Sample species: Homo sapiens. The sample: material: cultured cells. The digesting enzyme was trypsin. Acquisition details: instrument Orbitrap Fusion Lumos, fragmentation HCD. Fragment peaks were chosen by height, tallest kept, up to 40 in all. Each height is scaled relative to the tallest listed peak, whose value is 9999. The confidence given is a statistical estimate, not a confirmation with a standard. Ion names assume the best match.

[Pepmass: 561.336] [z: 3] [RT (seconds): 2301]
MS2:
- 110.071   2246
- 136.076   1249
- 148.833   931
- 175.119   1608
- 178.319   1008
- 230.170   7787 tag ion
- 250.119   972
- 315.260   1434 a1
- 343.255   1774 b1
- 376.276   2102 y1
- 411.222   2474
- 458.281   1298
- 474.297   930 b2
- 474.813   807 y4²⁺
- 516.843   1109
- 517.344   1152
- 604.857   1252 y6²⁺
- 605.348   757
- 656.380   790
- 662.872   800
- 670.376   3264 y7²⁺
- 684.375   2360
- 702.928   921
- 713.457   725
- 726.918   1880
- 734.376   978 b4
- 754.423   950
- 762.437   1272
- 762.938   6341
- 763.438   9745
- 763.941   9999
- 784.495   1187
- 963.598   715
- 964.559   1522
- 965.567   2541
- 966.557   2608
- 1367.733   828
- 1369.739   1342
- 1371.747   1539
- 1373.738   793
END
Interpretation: [TMT6plex]-LMMEQSK[TMT6plex]K[TMT6plex]
Probability correct: 0.90
Mods: a TMT 6/10/11-plex tag on the N-terminus, a TMT 6/10/11-plex tag on K7 and a TMT 6/10/11-plex tag on K8
Chemical formula: C65[13C]12H135N14[15N]3O19S2
Intensity explained: 24%
Bond coverage: 4 of 7
From protein: A-kinase anchor protein 8-like (AKAP8L, Q9ULX6)
Residues: 513-520
Observed mass: 1680.986 Da